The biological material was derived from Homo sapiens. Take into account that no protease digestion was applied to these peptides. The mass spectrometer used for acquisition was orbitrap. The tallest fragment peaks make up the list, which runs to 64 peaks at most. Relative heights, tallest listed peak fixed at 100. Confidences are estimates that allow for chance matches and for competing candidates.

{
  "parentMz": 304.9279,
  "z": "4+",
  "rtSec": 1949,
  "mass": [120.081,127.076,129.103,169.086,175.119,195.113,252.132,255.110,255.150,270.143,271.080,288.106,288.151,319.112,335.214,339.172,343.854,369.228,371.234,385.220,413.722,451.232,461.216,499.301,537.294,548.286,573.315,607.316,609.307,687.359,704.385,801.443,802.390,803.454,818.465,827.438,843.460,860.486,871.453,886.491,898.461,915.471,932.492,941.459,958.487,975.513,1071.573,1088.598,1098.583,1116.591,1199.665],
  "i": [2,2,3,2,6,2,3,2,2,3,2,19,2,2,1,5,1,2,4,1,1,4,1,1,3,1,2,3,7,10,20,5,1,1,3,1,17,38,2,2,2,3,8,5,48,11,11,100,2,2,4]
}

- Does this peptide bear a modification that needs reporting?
  No, there is none to report.

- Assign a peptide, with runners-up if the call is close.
  KLDRPRFER
How sure: confident, 99%

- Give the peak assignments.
  - 175.119: y1
- 451.232: y3
- 704.385: y5
- 860.486: y6
- 975.513: y7
- 1088.598: y8
- 687.359: y5-17
- 843.460: y6-17
- 958.487: y7-17
- 1071.573: y8-17
- 385.220: int(LDR)
- 120.081: imm. F

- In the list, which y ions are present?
  y1, y3, y5, y6, y7 and y8.

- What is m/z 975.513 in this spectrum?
  m/z 975.513 represents y7, namely the last 7 residues (DRPRFER), charge 1+.